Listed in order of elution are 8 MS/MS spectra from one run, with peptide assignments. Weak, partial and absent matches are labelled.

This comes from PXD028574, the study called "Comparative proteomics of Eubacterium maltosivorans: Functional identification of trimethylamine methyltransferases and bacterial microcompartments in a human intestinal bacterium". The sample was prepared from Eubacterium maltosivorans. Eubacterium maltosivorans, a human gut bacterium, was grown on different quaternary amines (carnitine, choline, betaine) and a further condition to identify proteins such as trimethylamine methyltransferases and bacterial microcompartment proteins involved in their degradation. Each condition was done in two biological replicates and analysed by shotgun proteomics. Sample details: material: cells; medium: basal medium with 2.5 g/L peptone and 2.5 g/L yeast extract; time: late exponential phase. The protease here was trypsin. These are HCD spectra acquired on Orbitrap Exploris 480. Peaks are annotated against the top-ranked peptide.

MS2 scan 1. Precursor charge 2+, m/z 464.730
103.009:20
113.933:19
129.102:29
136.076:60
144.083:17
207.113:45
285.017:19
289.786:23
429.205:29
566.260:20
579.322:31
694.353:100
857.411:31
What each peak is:
579.32 → y4
694.35 → y5
857.41 → y6
429.21 → y6^2
129.10 → y1-H2O
207.11 → a2
136.08 → immonium Y
ID: AYDERFK
Confidence in the match: 80%
Alternative assignments: n/a

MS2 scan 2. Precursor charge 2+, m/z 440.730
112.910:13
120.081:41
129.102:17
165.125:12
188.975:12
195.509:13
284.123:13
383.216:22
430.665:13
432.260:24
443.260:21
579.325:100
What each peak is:
432.26 → y3
579.33 → y4
383.22 → y6^2
284.12 → b3-H2O
120.08 → immonium F
ID: DSVFKER
Confidence in the match: 65%
Alternative assignments: n/a

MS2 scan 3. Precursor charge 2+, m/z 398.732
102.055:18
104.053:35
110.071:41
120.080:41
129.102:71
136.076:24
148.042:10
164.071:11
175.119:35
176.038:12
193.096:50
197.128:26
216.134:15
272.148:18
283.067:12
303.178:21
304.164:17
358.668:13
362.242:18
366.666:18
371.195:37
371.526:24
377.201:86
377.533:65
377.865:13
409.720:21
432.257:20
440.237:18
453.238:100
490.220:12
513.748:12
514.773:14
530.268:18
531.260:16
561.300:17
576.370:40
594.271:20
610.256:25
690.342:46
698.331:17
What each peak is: nothing assigned
ID: no reliable match

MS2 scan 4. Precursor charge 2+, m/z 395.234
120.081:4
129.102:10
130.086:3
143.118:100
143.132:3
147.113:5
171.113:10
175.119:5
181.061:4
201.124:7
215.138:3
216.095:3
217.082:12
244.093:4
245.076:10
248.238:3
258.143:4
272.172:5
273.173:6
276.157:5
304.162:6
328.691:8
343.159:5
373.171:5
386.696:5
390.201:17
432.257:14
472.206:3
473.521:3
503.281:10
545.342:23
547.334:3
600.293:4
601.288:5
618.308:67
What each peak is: nothing assigned
ID: no peptide assigned

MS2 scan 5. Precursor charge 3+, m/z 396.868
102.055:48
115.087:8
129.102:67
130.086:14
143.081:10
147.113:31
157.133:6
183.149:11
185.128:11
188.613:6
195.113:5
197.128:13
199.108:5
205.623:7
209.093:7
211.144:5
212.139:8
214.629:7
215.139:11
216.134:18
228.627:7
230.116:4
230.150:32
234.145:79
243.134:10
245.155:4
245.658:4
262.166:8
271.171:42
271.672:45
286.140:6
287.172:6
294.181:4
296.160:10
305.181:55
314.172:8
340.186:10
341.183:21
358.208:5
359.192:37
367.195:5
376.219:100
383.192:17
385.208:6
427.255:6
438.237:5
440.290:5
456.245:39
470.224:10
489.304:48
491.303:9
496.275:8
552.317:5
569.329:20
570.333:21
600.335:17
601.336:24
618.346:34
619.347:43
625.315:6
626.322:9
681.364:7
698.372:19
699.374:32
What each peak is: nothing assigned
ID: no reliable match
Part of the spectrum fits: TKEPIEIAASK, charge 3, m/z 396.23; its peaks: y1 147.11, b2 230.15, y2 234.15, y3 305.18, b3 359.19, y4 376.22, b4 456.25, y5 489.30, b5 569.33, y6 618.35, b6 698.37

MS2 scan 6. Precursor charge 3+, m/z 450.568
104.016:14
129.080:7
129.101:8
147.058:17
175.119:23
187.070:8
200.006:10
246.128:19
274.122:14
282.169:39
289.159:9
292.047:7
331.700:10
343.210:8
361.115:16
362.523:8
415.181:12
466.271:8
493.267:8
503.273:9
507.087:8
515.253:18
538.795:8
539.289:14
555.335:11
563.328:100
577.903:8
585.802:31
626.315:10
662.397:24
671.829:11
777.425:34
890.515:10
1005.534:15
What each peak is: nothing assigned
ID: unidentified

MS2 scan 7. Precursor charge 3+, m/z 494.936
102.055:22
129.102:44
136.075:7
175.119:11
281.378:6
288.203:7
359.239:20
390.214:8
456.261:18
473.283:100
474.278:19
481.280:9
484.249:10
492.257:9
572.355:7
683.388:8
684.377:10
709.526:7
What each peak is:
175.12 → y1
288.20 → y2
129.10 → b2^2
102.06 → immonium E
ID: KKTEAEHEEILR
Confidence in the match: 70%
Alternative assignments: n/a

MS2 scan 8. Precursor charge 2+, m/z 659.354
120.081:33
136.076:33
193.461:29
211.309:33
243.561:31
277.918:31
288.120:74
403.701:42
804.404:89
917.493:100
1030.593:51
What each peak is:
804.40 → y7
917.49 → y8
1030.59 → y9
288.12 → b3
ID: SAEILSVNLDEK
Confidence in the match: 65%
Alternative assignments: n/a